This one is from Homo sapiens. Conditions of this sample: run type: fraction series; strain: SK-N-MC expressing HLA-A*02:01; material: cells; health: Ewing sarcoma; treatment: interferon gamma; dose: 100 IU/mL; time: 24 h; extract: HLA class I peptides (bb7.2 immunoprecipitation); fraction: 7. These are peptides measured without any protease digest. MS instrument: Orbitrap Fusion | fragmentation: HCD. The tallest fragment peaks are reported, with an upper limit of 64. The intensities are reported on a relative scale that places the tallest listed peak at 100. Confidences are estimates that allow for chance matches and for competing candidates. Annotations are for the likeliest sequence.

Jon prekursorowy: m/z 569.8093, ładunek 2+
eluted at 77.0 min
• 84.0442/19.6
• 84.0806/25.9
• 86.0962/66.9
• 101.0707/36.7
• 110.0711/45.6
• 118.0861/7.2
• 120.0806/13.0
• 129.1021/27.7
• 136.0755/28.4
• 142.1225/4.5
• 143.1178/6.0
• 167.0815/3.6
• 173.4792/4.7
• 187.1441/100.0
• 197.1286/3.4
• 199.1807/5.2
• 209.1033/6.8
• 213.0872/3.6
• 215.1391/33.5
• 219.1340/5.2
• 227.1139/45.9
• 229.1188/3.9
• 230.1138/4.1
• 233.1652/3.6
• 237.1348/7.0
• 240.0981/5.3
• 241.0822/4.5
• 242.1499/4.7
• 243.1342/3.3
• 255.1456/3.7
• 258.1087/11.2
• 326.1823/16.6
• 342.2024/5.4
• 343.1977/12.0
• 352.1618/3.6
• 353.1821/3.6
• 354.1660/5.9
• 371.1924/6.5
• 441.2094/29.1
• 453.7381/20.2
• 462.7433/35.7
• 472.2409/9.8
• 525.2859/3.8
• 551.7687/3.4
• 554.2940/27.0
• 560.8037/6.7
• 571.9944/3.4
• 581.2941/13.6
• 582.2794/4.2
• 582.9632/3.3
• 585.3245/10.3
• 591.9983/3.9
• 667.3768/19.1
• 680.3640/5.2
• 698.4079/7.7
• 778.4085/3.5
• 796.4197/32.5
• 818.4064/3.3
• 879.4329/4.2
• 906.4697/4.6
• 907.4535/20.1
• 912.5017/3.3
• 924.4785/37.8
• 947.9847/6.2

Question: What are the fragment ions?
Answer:
| m/z | ion |
|---|---|
| 227.1139 | y_2 +HA |
| 326.1823 | y_3 +V |
| 441.2094 | y_4 +D |
| 554.2940 | y_5 +L |
| 667.3768 | y_6 +L |
| 796.4197 | y_7 +E |
| 924.4785 | y_8 +Q |
| 462.7433 | y_8²⁺ |
| 215.1391 | b_2 +TL |
| 343.1977 | b_3 +Q |
| 472.2409 | b_4 +E |
| 585.3245 | b_5 +L |
| 698.4079 | b_6 +L |
| 912.5017 | b_8 +DV |
| 525.2859 | b_9²⁺ +H |
| 209.1033 | y_2-H2O |
| 778.4085 | y_7-H2O |
| 906.4697 | y_8-H2O |
| 907.4535 | y_8-NH3 |
| 453.7381 | y_8-H2O²⁺ |
| 197.1286 | b_2-H2O |
| 187.1441 | a_2 |
| 560.8037 | p-H2O²⁺ |
| 229.1188 | int LD |
| 230.1138 | int QE-CO |
| 237.1348 | int VH |
| 240.0981 | int QE-H2O |
| 242.1499 | int LQ |
| 243.1342 | int EL |
| 258.1087 | int QE |
| 342.2024 | int LLD |
| 352.1618 | int DVH |
| 353.1821 | int LQE-H2O |
| 371.1924 | int LQE |
| 84.0442 | E-H2O immonium |
| 86.0962 | L/I immonium |
| 101.0707 | Q immonium |
| 110.0711 | H immonium |

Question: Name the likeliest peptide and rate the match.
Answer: TLQELLDVHA, very high

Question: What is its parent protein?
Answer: Guanylate-binding protein 7 (GBP7, Q8N8V2), residues 348 to 357; the same sequence is also encoded elsewhere (other genes: 1).

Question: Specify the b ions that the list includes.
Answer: b2, b3, b4, b5, b6, b8 and b9.

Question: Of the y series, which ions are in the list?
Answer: y2, y3, y4, y5, y6, y7 and y8.

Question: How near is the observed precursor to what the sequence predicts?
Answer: The deviation from the calculated m/z of 569.8088 is +0.9 ppm.